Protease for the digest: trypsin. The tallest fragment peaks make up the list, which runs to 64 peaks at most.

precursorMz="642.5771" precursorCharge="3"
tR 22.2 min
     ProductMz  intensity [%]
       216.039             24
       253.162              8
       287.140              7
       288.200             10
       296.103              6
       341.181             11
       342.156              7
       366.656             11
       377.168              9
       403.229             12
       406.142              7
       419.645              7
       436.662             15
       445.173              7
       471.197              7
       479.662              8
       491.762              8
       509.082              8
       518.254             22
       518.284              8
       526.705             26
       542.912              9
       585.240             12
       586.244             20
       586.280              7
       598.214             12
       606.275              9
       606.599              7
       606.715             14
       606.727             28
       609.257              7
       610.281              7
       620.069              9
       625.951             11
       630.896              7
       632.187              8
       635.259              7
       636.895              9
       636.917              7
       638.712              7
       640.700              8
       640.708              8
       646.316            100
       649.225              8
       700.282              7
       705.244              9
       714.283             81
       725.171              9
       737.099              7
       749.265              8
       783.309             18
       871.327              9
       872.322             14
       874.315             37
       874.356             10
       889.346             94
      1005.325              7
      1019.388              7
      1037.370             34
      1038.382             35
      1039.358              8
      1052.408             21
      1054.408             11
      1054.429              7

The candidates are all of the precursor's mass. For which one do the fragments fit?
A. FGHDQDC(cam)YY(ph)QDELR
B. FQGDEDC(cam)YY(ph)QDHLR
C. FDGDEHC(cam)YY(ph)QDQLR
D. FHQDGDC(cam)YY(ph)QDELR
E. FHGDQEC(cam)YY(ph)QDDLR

E fits best. Matched fragment ions of the b and y series: 4 for A, 1 for B, 1 for C, 3 for D and 15 for E.

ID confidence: 99%
Identified fragments: y5 at 646.32; y6 at 889.35; b6 at 714.28; b7 at 874.32; b8 13C at 1038.38; b8 at 1037.37; y8^2 at 606.73; y7^2 at 526.71; y4 at 518.25; y7 at 1052.41; y6-NH3^2 at 436.66; y6-NH3 at 872.32; y8-NH3^2 at 598.21; y3 at 403.23; b5 at 585.24; y2 at 288.20; precursor-NH3^3 at 636.90; y6-H2O at 871.33; b9^2 at 640.71; b9-NH3^2 at 632.19; y6^2 at 445.17; b3 at 342.16